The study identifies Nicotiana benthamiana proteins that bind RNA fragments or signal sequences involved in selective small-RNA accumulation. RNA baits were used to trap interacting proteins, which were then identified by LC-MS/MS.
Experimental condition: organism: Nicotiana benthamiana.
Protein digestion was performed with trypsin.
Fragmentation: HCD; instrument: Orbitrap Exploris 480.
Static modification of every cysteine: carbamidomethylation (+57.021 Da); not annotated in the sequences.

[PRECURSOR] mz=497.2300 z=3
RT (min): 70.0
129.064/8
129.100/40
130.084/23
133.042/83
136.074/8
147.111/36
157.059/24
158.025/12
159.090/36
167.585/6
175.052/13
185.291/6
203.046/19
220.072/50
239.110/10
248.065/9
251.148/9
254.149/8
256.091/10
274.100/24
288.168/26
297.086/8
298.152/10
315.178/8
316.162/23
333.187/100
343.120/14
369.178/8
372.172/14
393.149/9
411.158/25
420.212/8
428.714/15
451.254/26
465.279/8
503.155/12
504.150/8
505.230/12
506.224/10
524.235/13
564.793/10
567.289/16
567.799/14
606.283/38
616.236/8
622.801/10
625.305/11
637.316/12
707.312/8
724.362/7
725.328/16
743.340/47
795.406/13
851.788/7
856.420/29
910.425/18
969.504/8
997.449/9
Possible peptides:
1. CSDGTILHTGDWK (prob. 99%)
Mods: only the fixed ones; Chemical formula: C63H96N18O22S; Monoisotopic mass: 1488.6667 Da; Precursor mass error: +1.0 ppm; Matched intensity: 65%; Bonds covered: 8 of 12; Residues the ladder does not order: C1-S2, D3-T5, G10-D11
Interpreted peaks:
m/z 147.11: y1
m/z 333.19: y2
m/z 505.23: y4
m/z 606.28: y5
m/z 743.34: y6
m/z 372.17: y6^2
m/z 856.42: y7
m/z 428.71: y7^2
m/z 969.50: y8
m/z 248.07: b2
m/z 129.10: y1-18
m/z 130.08: y1-17
m/z 315.18: y2-18
m/z 316.16: y2-17
m/z 725.33: y6-18
m/z 503.16: b5-18
m/z 616.24: b6-18
m/z 133.04: a1
m/z 220.07: a2
m/z 239.11: HT internal
m/z 251.15: LH internal
m/z 256.09: DGT-18 internal
m/z 274.10: DGT internal
m/z 411.16: HTGD internal
m/z 465.28: TILH internal
m/z 159.09: imm W